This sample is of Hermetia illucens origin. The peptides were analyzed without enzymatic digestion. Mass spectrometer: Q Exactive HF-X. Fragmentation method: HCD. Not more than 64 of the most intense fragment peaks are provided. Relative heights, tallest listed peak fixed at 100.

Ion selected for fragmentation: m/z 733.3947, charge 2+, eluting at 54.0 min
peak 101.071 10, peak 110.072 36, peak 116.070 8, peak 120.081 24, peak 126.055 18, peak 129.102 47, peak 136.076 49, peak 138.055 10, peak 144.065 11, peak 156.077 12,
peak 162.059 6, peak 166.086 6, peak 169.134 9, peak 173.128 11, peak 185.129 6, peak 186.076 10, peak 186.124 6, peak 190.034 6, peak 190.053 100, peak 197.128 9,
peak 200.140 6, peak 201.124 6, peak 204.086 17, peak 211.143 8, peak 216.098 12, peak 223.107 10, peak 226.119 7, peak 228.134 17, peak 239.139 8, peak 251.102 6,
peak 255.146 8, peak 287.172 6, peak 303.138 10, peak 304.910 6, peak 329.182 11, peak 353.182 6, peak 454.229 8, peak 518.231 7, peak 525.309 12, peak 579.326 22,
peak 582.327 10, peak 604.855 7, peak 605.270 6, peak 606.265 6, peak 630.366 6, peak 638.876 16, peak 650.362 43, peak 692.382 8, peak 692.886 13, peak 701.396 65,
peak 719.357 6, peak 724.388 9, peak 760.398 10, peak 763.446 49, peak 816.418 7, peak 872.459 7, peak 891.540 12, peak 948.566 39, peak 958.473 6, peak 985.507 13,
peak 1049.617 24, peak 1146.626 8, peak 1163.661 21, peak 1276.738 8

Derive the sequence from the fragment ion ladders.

Taking the precursor at m/z 733.3947 with its charge of 2+, we get a neutral mass of 1464.775 Da.

y series, C-terminal residue first, counted from water plus a proton (19.018):
y1 166.086: +147.068 = F
y ion 579.326: +413.240 = residues not identified by this step
y ion 650.362: +71.036 = A
y ion 763.446: +113.084 = L/I
y ion 891.540: +128.094 = K
y ion 948.566: +57.026 = G
y ion 1049.617: +101.051 = T
y ion 1163.661: +114.044 = N
y ion 1276.738: +113.077 = L/I
Final y -> MH+: 189.04 = M(+15.99) with the terminal +42.01

Reading from the N-terminal end, the b series starts at a proton (1.007):
b1 190.053: +189.046 = M(+15.99) with the terminal +42.01
b2 303.138: +113.085 = L/I
b4 518.231: +215.093 = a gap that could be N + T, or Q + S
b ion 816.418: +298.187 = residues not identified by this step

Partial sequence: [Acetyl]-M[Oxidation]LNTGKLA{413.240}F. I and L are not distinguished.

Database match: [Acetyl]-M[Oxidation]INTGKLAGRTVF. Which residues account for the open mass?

GRTV accounts for the 413.240 gap (calc. 413.239).
Its calculated mass is 1464.776 Da, and the precursor gives 1464.775.

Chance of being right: 99%
Ion assignments:
mz,ion
166.086,y1 +F
579.326,y5
650.362,y6 +A
763.446,y7 +L
891.540,y8 +K
948.566,y9 +G
1049.617,y10 +T
525.309,y10(2+)
1163.661,y11 +N
582.327,y11(2+)
1276.738,y12 +I
638.876,y12(2+)
190.053,b1 +[Acetyl]-M[Oxidation]
303.138,b2 +I
518.231,b4 +NT
816.418,b7 +GKL
1146.626,y11-NH3
630.366,y12-NH3(2+)
239.139,b2-CH4SO
353.182,b3-CH4SO
454.229,b4-CH4SO
162.059,a1
701.396,p-CH4SO(2+)
724.388,p-H2O(2+)
173.128,internal-TV-CO
185.129,internal-LA
186.124,internal-GK
200.140,internal-IN-CO
201.124,internal-TV
216.098,internal-NT
228.134,internal-IN
287.172,internal-TGK
329.182,internal-INT
120.081,immonium F